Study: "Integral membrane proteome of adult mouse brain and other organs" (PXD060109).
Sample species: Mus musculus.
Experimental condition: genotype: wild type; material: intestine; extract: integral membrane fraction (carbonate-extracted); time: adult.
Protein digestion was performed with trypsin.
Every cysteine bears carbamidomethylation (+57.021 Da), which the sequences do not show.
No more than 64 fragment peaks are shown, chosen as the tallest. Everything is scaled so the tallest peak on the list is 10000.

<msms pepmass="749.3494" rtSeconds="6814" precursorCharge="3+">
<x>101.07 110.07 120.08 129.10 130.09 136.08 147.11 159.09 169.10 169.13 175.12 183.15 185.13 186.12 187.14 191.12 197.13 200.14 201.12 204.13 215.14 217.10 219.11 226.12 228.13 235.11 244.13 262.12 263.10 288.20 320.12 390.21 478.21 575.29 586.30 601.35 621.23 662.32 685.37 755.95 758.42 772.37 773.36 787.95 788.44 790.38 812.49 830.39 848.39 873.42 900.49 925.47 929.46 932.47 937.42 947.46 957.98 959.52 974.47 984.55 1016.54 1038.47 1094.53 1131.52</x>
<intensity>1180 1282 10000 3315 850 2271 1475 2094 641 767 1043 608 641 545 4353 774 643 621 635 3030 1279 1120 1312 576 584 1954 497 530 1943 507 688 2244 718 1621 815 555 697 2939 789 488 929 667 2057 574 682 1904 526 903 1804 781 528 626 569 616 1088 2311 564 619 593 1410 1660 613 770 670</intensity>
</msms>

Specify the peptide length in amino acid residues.
Residues: 19.

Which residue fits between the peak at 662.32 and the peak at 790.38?
The two peaks differ by 128.06; this matches glutamine (Q), residue mass 128.06.

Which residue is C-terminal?
K, lysine.

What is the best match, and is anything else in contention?
FDGWDKVVFNTM(+15.99)QSGQWGK [99%]

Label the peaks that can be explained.
147.11 -> y1, 204.13 -> y2, 390.21 -> y3, 575.29 -> y5, 662.32 -> y6, 790.38 -> y7, 937.42 -> y8, 1038.47 -> y9, 263.10 -> b2, 320.12 -> b3, 621.23 -> b5, 848.39 -> b7, 947.46 -> b8, 1094.53 -> b9, 129.10 -> y1-H2O, 130.09 -> y1-NH3, 186.12 -> y2-H2O, 772.37 -> y7-H2O, 773.36 -> y7-NH3, 873.42 -> y8-CH4SO, 974.47 -> y9-CH4SO, 830.39 -> b7-H2O, 235.11 -> a2, 244.13 -> int(DK), 262.12 -> int(FN), 101.07 -> imm Q, 120.08 -> imm F, 159.09 -> imm W

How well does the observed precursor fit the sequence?
The computed m/z is 749.3494; the error is therefore +0.1 ppm.

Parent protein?
Galectin-4 (Lgals4, Q8K419), residues 68 to 86.